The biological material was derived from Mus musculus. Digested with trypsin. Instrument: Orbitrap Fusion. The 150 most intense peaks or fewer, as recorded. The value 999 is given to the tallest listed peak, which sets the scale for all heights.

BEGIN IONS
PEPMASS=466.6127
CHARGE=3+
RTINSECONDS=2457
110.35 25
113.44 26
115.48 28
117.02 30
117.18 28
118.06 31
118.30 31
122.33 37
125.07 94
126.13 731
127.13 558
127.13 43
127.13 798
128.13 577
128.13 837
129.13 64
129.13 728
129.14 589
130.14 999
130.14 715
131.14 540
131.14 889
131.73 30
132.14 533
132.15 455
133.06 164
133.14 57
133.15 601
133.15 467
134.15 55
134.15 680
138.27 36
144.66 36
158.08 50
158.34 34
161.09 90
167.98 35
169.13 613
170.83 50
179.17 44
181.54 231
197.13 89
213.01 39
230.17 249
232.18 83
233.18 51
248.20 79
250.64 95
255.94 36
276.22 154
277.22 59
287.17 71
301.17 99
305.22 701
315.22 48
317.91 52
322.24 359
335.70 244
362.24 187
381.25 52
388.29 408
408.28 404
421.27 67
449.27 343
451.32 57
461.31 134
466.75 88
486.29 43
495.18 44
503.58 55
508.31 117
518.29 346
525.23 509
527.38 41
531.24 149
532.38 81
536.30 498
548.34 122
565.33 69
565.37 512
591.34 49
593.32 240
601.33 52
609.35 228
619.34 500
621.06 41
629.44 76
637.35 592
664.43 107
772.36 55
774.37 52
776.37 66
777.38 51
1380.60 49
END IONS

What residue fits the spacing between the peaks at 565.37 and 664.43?
Taking the difference yields 99.06, in agreement with valine (V), residue mass 99.07.

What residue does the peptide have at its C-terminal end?
Asparagine [N].

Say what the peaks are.
y2+ +K[+304.2071]N (565.37), y3+ +V (664.43), y4++ +P (381.25), b1+ +[+304.2071]-G (362.24), b2+ +S (449.27), b3+ +S (536.30), b4+ +T (637.35), y2-NH3+ (548.34), b3-H2O+ (518.29), b4-H2O+ (619.34), a2+ (421.27), a3+ (508.31), a4+ (609.35), internal PVK[+304.2071] (629.44), intact tag (305.22), tag reporter (126.13), tag reporter (127.13), tag reporter (127.13), tag reporter (127.13), tag reporter (128.13), tag reporter (128.13), tag reporter (129.13), tag reporter (129.13), tag reporter (129.14), tag reporter (130.14), tag reporter (130.14), tag reporter (131.14), tag reporter (131.14), tag reporter (132.14), tag reporter (132.15), tag reporter (133.14), tag reporter (133.15), tag reporter (133.15), tag reporter (134.15), tag reporter (134.15)

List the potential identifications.
[+304.2071]-GSSTPVK[+304.2071]N
Probability: 99%
Other candidates: -

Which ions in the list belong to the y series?
y2, y3 and y4.

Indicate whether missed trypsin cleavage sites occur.
Missed cleavages: 1; C-terminal to K7.